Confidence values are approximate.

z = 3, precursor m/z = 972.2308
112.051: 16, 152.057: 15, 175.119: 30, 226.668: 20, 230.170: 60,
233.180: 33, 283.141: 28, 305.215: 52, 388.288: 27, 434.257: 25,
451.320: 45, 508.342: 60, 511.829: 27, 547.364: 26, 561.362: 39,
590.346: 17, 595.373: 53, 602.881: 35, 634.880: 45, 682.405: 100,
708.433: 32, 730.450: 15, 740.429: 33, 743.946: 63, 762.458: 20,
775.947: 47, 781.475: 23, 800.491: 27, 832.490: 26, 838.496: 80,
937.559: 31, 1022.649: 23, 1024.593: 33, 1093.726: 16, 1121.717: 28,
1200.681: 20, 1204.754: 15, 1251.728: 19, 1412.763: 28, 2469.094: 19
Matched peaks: y1 +K[+304.2071] (451.32) | y2 +G (508.34) | y3 +S (595.37) | y4 +S (682.41) | y5 +V (781.48) | y6 +G (838.50) | y7 +V (937.56) | y8 +S (1024.59) | y10 +VQ (1251.73) | b1 +[+304.2071]-E (434.26) | b3 +GV (590.35) | b4 +K[+304.2071] (1022.65) | b4++ (511.83) | b5 +V (1121.72) | b5++ (561.36) | b6++ +M[+15.9949] (634.88) | b8++ +PN (740.43) | b9++ +A (775.95) | b10++ +I (832.49) | b6-CH4SO (1204.75) | a5 (1093.73) | int PNA (283.14) | tag ion (305.22)
Best candidate: [+304.2071]-EGVK[+304.2071]VM[+15.9949]PNAIVQSVGVSSGK[+304.2071]
Match confidence: near certain
Lower-ranked matches: nothing close
PTMs: a TMTpro tag on the N-terminus, a TMTpro tag on K4, oxidation on M6 and a TMTpro tag on K20; Molecular formula: C109[13C]21H223N27[15N]6O38S; Theoretical neutral mass: 2913.6779 Da; Matched intensity: 64%; Bonds covered: 16 of 19

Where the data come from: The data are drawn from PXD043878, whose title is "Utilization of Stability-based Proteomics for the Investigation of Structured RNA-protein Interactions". Species of origin: Homo sapiens. Sample details: strain: LNCaP; material: nuclear lysate. Proteolytic enzyme: trypsin. Instrument and fragmentation method: Orbitrap Exploris 480, HCD.